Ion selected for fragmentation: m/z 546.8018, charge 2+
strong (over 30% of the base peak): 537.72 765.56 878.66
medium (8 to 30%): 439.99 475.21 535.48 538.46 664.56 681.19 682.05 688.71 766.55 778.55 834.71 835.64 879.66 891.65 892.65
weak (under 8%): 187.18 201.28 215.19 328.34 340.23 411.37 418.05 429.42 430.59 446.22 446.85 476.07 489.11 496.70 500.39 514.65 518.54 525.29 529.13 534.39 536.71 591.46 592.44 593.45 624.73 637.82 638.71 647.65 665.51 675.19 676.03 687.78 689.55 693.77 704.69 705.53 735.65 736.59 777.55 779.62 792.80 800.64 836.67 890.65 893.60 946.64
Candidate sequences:
1. TLLTAM(+15.99)EGLK	99%
Theoretical neutral mass: 1091.5896 Da | Error: -0.5 ppm | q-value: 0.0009 | Neutral mass: 1091.589 Da | Stretches of unproven order: T1-L2, M6-L9
Annotation: {"215.19": "b2", "328.34": "b3", "411.37": "b4-H2O", "439.99": "y8++", "500.39": "b5", "537.72": "prec-H2O++", "593.45": "y5", "664.56": "y6", "665.51": "y6 isotope", "765.56": "y7", "766.55": "y7 isotope", "878.66": "y8", "879.66": "y8 isotope", "946.64": "b9"}

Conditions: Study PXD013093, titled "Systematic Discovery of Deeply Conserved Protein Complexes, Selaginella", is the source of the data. The sample was obtained from Selaginella moellendorffii. Sample conditions: run type: fraction series; material: green tissue; extract: native protein extract, size exclusion chromatography; fraction: SEC fraction 23. Protease for the digest: trypsin. The experiment used Orbitrap Fusion Lumos as its mass spectrometer. MS2 resolution: low (0.5 m/z tolerance).